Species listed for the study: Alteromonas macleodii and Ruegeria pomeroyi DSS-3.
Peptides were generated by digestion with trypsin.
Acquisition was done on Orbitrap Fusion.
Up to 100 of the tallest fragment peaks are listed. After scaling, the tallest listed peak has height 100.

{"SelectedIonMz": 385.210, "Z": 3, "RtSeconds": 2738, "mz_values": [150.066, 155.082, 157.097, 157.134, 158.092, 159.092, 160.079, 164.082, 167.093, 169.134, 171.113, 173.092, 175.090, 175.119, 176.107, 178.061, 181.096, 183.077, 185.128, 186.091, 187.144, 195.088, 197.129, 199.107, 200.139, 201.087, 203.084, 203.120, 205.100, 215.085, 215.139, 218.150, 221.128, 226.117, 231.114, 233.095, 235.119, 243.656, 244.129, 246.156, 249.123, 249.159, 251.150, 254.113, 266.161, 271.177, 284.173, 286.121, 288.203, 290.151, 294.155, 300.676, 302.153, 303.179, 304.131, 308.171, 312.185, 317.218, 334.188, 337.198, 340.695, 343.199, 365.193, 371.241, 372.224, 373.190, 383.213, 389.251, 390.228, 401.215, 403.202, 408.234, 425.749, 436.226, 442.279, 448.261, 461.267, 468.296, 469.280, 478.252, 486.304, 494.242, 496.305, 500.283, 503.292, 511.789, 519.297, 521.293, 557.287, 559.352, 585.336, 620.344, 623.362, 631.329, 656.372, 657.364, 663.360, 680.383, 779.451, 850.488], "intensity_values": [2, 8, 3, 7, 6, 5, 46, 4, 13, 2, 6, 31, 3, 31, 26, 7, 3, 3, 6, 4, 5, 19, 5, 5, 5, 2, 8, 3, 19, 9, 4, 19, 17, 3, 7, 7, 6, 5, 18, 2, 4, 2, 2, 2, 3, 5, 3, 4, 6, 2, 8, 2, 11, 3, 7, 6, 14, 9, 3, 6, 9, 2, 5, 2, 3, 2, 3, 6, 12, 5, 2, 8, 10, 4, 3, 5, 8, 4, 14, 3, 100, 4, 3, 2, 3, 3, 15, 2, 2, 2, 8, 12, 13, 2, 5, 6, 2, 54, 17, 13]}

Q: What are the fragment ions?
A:
* 175.119 = y1
* 288.203 = y2
* 389.251 = y3
* 486.304 = y4
* 243.656 = y4²⁺
* 623.362 = y5
* 312.185 = y5²⁺
* 680.383 = y6
* 340.695 = y6²⁺
* 779.451 = y7
* 390.228 = y7²⁺
* 850.488 = y8
* 425.749 = y8²⁺
* 461.267 = y9²⁺
* 511.789 = y10²⁺
* 233.095 = b2
* 304.131 = b3
* 158.092 = y1-NH3
* 271.177 = y2-NH3
* 371.241 = y3-H2O
* 372.224 = y3-NH3
* 468.296 = y4-H2O
* 469.280 = y4-NH3
* 303.179 = y5-H2O²⁺
* 663.360 = y6-NH3
* 215.085 = b2-H2O
* 286.121 = b3-H2O
* 205.100 = a2
* 155.082 = internal TA-H2O
* 157.097 = internal VG
* 167.093 = internal GH-CO
* 171.113 = internal AV
* 173.092 = internal TA
* 181.096 = internal PT-H2O
* 187.144 = internal TL-CO
* 195.088 = internal GH
* 197.129 = internal TL-H2O
* 199.107 = internal PT
* 215.139 = internal TL
* 226.117 = internal TAA-H2O
* 235.119 = internal HP
* 244.129 = internal TAA
* 294.155 = internal VGH
* 343.199 = internal TAAV
* 365.193 = internal AVGH

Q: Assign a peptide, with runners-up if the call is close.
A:
1) MTAAVGHPTLR, probability 99%
Likely co-fragmented peptide: FTAMVAK (2+, m/z 384.21): y2 218.150, b2 249.123, y3 317.218, y4 448.261, y5 519.297, y6 620.344